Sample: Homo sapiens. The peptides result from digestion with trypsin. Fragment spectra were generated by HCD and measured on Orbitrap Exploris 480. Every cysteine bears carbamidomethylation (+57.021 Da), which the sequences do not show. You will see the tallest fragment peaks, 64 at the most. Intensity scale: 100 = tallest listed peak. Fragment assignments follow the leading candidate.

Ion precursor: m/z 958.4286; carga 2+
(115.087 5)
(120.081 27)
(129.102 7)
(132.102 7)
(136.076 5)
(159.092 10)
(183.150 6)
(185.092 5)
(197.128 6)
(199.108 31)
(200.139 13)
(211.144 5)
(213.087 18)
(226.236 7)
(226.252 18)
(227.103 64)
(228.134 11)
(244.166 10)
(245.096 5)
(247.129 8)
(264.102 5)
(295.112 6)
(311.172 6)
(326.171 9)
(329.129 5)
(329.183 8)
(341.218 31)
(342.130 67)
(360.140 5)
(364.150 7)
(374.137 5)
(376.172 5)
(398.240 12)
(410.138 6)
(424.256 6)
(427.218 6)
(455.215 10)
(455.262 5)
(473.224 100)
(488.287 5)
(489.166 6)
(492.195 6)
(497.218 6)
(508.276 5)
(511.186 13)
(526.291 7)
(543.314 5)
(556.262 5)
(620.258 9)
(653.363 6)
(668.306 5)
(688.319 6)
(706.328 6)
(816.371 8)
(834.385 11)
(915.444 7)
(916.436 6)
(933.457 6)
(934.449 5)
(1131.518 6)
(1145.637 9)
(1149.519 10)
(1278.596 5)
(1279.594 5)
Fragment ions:
120.08,imm F
132.10,y1
200.14,a2
228.13,b2
247.13,y2
311.17,b3-H2O
329.18,b3
342.13,int. PED
364.15,int. TDF
374.14,int. M(ox)PE
376.17,y3
410.14,int. DFM(ox)
424.26,b4-H2O
455.22,y4-H2O
473.22,y4
489.17,int. M(ox)PED
492.20,int. TCMV
511.19,int. TDFM(ox)
526.29,b5-NH3
543.31,b5
556.26,y5-CH4SO
620.26,y5
816.37,b7-H2O
834.39,b7
915.44,b8-H2O
933.46,b8
1131.52,b10-H2O
1149.52,b10
1278.60,b11-H2O
1279.59,b11-H2O M+1
Top hit: QVTLTCMVTDFM(ox)PEDI
Assignment confidence: confident
Monoisotopic mass: 1914.8413 Da